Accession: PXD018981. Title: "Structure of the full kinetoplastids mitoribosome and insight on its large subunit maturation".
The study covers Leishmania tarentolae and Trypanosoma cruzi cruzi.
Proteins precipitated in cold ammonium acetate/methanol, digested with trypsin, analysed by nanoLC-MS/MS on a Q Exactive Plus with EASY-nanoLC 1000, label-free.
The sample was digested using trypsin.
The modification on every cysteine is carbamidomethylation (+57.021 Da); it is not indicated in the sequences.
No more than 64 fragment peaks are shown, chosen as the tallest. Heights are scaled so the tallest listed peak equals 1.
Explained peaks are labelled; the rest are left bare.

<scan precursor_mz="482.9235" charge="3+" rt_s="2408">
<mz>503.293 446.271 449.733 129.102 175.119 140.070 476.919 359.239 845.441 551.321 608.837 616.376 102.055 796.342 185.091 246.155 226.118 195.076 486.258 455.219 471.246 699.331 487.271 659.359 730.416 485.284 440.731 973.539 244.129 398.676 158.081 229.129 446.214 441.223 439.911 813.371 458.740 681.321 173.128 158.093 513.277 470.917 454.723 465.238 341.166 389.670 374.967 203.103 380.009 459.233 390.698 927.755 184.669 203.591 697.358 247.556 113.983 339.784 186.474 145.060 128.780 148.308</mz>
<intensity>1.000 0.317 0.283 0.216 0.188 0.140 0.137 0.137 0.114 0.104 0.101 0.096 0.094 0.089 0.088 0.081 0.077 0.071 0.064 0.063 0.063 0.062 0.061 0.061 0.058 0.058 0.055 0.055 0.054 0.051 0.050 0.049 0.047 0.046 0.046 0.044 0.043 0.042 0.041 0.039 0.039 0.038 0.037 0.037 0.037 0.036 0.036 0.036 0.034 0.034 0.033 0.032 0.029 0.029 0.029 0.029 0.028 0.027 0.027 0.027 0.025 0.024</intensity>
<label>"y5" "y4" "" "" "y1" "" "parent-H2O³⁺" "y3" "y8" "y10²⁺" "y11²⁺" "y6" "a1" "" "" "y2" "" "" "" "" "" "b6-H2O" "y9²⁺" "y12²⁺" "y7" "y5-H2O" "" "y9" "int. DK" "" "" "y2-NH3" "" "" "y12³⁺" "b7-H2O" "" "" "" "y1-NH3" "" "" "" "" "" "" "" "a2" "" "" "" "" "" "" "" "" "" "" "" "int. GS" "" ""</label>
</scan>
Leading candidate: ETDKKDNLGSLAR 99%
Elemental formula: C59H103N19O23
Precursor error: +0.9 ppm
Backbone bonds with an ion: 12 of 12
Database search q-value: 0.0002
Order taken from the database: none